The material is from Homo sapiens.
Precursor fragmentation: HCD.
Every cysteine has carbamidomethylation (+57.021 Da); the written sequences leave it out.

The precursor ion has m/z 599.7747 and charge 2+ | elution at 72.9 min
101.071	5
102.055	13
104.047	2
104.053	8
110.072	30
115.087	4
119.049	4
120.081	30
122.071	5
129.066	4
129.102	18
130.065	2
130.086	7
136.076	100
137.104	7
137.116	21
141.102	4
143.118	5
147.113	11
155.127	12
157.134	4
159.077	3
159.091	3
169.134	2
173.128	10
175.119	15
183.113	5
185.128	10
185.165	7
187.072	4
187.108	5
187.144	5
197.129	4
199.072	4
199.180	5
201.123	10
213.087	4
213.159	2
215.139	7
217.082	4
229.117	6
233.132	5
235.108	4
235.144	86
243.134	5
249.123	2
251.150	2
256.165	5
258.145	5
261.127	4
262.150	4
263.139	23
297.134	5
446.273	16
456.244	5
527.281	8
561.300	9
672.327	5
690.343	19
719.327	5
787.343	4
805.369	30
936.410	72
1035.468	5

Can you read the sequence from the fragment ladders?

Converting the precursor at m/z 599.7747 (2+) to neutral mass gives 1197.535 Da.

y ions: C-terminus first, starting mass water plus a proton (19.018):
y1 175.119: +156.101 = R
y2 262.150: +87.031 = S
y4 446.273: +184.123 = tentatively A + L/I, order unknown
y5 561.300: +115.027 = D
y6 690.343: +129.043 = E
y7 805.369: +115.026 = D
y8 936.410: +131.041 = M
From the final y ion to the full peptide (MH+): 262.13 = tentatively V + Y, order unknown

Putting the steps together: [262.13]MDED[184.123]SR. This is not a full sequence.

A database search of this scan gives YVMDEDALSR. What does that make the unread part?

262.13 Da is YV, whose residues add up to 262.132.
184.123 Da is AL, whose residues add up to 184.121.
Whole peptide: calculated 1197.534 Da, measured 1197.535.

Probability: 99%
Annotation: [(175.12, "y1"), (262.15, "y2"), (446.27, "y4"), (561.30, "y5"), (690.34, "y6"), (805.37, "y7"), (936.41, "y8"), (263.14, "b2"), (672.33, "y6-H2O"), (235.14, "a2"), (157.13, "int. AL-CO"), (159.08, "int. DA-CO"), (173.13, "int. LS-CO"), (183.11, "int. LS-H2O"), (185.13, "int. AL"), (187.07, "int. DA"), (201.12, "int. LS"), (102.06, "imm. E"), (104.05, "imm. M"), (136.08, "imm. Y")]